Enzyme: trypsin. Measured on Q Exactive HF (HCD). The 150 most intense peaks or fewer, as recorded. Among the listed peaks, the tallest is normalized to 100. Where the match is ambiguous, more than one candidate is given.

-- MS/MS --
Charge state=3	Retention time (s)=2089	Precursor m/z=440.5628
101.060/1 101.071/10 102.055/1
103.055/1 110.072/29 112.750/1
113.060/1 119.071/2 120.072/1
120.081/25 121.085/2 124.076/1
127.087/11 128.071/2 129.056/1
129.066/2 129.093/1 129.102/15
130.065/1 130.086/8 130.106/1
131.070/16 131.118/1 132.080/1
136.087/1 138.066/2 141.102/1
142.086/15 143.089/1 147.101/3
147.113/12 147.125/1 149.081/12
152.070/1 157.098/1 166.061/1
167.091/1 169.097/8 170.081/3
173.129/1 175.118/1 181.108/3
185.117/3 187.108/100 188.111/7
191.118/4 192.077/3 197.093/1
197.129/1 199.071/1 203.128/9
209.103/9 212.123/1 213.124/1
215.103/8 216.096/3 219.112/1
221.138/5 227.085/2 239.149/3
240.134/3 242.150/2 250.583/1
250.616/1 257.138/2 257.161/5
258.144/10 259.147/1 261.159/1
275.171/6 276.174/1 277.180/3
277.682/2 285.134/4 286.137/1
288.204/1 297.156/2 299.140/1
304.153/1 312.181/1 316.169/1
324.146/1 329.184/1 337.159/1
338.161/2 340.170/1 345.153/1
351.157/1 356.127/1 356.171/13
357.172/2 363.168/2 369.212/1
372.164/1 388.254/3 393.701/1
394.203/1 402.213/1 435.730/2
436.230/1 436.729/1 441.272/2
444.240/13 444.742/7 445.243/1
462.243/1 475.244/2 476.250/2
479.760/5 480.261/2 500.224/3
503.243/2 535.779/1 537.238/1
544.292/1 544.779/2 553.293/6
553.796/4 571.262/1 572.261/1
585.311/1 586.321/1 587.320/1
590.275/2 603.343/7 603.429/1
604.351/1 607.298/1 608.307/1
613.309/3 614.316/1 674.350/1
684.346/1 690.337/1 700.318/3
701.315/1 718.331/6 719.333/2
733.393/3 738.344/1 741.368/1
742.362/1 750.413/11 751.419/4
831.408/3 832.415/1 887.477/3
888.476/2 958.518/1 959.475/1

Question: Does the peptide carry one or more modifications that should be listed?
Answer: No, there is none to report.

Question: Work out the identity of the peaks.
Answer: 147.113 [y1 +K] | 275.171 [y2 +Q] | 388.254 [y3 +I] | 603.343 [y5 +SQ] | 750.413 [y6 +F] | 887.477 [y7 +H] | 444.240 [y7²⁺] | 958.518 [y8 +A] | 479.760 [y8²⁺] | 553.293 [y9²⁺ +F] | 215.103 [b2 +DV] | 129.102 [y1-H2O] | 130.086 [y1-NH3] | 257.161 [y2-H2O] | 258.144 [y2-NH3] | 586.321 [y5-NH3] | 733.393 [y6-NH3] | 435.730 [y7-NH3²⁺] | 544.292 [y9-H2O²⁺] | 544.779 [y9-NH3²⁺] | 197.093 [b2-H2O] | 187.108 [a2] | 181.108 [AH-CO internal] | 191.118 [FA-CO internal] | 209.103 [AH internal] | 216.096 [SQ internal] | 219.112 [FA internal] | 242.150 [QI internal] | 257.138 [HF-CO internal] | 285.134 [HF internal] | 329.184 [SQI internal] | 345.153 [FSQ-H2O internal] | 356.171 [FAH internal] | 363.168 [FSQ internal] | 372.164 [HFS internal] | 476.250 [FSQI internal] | 500.224 [HFSQ internal] | 503.243 [FAHF internal] | 101.071 [imm Q] | 110.072 [imm H] | 120.081 [imm F] | 121.085 [imm F M+1] | 130.106 [y1-H2O M+1] | 188.111 [a2 M+1] | 259.147 [y2-NH3 M+1] | 276.174 [y2 M+1] | 286.137 [HF internal M+1] | 357.172 [FAH internal M+1] | 436.230 [y7-NH3²⁺ M+1] | 436.729 [y7-NH3²⁺ M+2] | 444.742 [y7²⁺ M+1] | 445.243 [y7²⁺ M+2] | 480.261 [y8²⁺ M+1] | 553.796 [y9²⁺ M+1] | 587.320 [y5-NH3 M+1] | 604.351 [y5 M+1] | 751.419 [y6 M+1] | 888.476 [y7 M+1]

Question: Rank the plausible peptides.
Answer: DVFAHFSQIQK, 99%

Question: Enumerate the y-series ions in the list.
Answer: y1, y2, y3, y5, y6, y7, y8 and y9.

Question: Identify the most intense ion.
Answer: At m/z 187.108: a2, corresponding to the first 2 residues (DV), charge 1+, minus CO.